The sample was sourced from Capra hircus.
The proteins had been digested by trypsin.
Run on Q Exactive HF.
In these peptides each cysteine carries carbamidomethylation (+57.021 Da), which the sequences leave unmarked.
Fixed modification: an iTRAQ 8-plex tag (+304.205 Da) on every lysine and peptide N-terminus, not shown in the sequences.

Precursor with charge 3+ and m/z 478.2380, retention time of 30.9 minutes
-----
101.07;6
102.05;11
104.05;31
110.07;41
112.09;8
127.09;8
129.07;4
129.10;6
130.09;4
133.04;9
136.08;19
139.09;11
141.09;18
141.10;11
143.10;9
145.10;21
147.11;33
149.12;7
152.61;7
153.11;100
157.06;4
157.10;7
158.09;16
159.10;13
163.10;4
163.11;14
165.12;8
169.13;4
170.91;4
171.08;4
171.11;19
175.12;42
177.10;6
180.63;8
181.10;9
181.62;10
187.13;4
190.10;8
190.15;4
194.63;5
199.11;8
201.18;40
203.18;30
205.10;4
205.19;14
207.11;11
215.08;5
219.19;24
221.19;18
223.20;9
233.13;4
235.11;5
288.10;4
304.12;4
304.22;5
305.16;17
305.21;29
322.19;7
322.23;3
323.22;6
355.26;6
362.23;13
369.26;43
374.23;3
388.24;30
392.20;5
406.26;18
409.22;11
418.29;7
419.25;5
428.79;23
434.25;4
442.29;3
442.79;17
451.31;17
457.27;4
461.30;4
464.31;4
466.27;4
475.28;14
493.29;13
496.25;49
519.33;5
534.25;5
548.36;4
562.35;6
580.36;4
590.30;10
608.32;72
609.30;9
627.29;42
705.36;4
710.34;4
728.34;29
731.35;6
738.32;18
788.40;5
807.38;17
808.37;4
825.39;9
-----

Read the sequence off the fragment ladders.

The precursor appears at m/z 478.2380 with charge 3+; its neutral mass is 1431.692 Da.

The y-ion series, read from the C-terminus, with a start of 19.018 (water plus a proton):
y1 175.12: +156.10 = R
y2 322.19: +147.07 = F
y3 409.22: +87.03 = S
y4 496.25: +87.03 = S
y5 627.29: +131.04 = M
y6 728.34: +101.05 = T
y7 825.39: +97.05 = P
Last y ion to MH+: 607.31 = a gap of unknown composition

b series, read from the N-terminus, starting from a proton (1.007):
b1 406.26: +405.25 = T with the terminal +304.21
b2 493.29: +87.03 = S
b3 608.32: +115.03 = D

This spectrum was matched to TSDPTMSSFR, which has a computed mass of 1431.697 Da.

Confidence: very strong
Explained peaks: 104.05: imm(M) | 112.09: imm(R-NH3) | 158.09: y1-NH3 | 175.12: y1 | 305.16: y2-NH3 | 305.21: intact tag | 322.19: y2 | 392.20: y3-NH3 | 406.26: b1 | 409.22: y3 | 475.28: b2-H2O | 493.29: b2 | 496.25: y4 | 608.32: b3 | 627.29: y5 | 728.34: y6 | 788.40: b5-H2O | 807.38: y7-H2O | 808.37: y7-NH3 | 825.39: y7